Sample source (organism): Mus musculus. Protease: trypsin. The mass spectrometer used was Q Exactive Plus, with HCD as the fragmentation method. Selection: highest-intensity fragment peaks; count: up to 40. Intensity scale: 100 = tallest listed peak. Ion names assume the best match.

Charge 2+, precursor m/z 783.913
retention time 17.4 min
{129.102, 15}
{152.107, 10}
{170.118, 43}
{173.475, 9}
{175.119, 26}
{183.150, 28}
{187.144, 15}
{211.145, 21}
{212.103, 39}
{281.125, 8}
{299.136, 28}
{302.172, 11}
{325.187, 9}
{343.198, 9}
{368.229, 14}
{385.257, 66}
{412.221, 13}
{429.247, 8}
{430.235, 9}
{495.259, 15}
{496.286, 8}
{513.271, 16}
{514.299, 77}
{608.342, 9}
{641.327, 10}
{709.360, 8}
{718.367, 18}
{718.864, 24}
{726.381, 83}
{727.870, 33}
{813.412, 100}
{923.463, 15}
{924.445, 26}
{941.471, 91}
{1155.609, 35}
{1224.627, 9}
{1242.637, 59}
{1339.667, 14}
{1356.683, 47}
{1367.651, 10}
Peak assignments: 175.119 is y1 +R, 385.257 is y3 +PL, 514.299 is y4 +E, 726.381 is y6 +PD, 813.412 is y7 +S, 941.471 is y8 +Q, 1155.609 is y9 +K[hydroxyisobutyryl], 1242.637 is y10 +S, 1356.683 is y11 +N, 211.145 is b2 +LP, 325.187 is b3 +N, 412.221 is b4 +S, 368.229 is y3-17, 496.286 is y4-18, 709.360 is y6-17, 923.463 is y8-18, 924.445 is y8-17, 1224.627 is y10-18, 718.367 is y12-18^2, 718.864 is y12-17^2, 608.342 is b5-18, 183.150 is a2, 212.103 is internal-PN, 281.125 is internal-PNS-18, 299.136 is internal-PNS, 302.172 is internal-SK[hydroxyisobutyryl], 343.198 is internal-K[hydroxyisobutyryl]Q, 513.271 is internal-PNSK[hydroxyisobutyryl], 641.327 is internal-PNSK[hydroxyisobutyryl]Q
Potential peptides:
1. LPNSK[hydroxyisobutyryl]QSPDEPLR | good
Mods: hydroxyisobutyrylation on K5; Formula: C67H111N19O24; Monoisotopic mass: 1565.8049 Da; Bonds covered: 9 of 12; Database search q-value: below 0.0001; From protein: TAR DNA-binding protein 43 (Tardbp, Q921F2); Residues: 177-189; Measured neutral mass: 1565.811 Da; Order not shown by the fragments: L1-P2, P8-D9, P11-L12